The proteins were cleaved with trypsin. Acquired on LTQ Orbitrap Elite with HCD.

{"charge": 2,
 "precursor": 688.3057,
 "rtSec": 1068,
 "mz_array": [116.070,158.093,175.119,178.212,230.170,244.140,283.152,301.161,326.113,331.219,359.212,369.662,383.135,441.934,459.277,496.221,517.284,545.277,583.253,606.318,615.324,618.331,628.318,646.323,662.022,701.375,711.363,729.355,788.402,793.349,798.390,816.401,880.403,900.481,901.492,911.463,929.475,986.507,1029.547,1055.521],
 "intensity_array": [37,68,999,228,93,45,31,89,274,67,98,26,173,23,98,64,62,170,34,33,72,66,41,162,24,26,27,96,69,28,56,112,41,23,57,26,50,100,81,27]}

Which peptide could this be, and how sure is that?
[TMT6plex]-EGETM[Oxidation]SLGC[Trioxidation]R, probability 0.90

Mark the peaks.
y1-17 158.093, y1 175.119, whole tag 230.170, y2 326.113, a1 331.219, b1 359.212, y3 383.135, y4 496.221, a3 517.284, b3 545.277, y5 583.253, a4 618.331, b4-18 628.318, b4 646.323, b5 793.349, b6 880.403, b7-64 929.475

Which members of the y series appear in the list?
y1, y2, y3, y4 and y5.